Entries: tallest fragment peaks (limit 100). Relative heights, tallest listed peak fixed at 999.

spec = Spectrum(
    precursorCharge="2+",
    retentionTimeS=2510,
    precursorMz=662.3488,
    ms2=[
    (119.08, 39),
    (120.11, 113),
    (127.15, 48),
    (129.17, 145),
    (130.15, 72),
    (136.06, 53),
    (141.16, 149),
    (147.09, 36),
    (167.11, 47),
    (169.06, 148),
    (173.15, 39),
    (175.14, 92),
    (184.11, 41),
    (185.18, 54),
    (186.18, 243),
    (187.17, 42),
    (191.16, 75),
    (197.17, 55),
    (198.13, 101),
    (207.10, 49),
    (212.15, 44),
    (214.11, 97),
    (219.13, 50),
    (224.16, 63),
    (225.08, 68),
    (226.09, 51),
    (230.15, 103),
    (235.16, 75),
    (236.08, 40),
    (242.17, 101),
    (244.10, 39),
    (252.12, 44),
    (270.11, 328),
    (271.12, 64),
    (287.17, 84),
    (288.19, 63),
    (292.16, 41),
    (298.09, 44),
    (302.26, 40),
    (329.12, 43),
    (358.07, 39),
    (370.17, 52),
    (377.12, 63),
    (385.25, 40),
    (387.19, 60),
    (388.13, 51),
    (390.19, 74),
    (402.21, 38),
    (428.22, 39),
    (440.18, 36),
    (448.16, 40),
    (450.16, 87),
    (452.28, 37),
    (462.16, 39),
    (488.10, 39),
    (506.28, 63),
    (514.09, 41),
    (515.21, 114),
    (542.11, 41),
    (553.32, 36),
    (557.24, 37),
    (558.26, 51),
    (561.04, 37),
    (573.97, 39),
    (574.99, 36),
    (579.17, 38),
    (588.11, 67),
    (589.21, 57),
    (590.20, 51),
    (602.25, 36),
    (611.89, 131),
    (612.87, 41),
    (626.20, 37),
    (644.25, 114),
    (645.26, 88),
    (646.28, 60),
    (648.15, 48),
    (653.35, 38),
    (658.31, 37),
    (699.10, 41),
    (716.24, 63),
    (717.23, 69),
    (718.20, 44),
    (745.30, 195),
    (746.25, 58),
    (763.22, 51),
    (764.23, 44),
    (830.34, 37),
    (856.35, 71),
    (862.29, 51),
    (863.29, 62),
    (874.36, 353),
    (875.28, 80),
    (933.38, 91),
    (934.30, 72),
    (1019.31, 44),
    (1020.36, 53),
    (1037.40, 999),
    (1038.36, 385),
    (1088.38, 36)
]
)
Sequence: TK(cam)YETELNLR 0.75; or (cam)-TKYETELNLR 0.15
Too few site-determining ions to place the modification firmly.
Protein match: Keratin, type I cytoskeletal 14 (KRT14, P02533)
Location: 202-211
Peak labels, taking the likeliest candidate: immonium Y 136.06, y1 175.14, y2-H2O 270.11, b2 287.17, y3 402.21, b3 450.16, y4 515.21, b4 579.17, y9(2+) 611.89, y5 644.25, y6 745.30, y6+i 746.25, y7-H2O 856.35, y7 874.36, y7+i 875.28, y8-NH3 1020.36, y8 1037.40, y8+i 1038.36

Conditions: Source species: Plasmodium berghei ANKA. Conditions of this sample: strain: ANKA; material: purified gametocytes; extract: co-immunoprecipitation, on-bead trypsin digest. Digestion: trypsin. The instrument was Orbitrap Fusion Lumos. Fragments were measured at unit resolution, so match them within 0.5 m/z.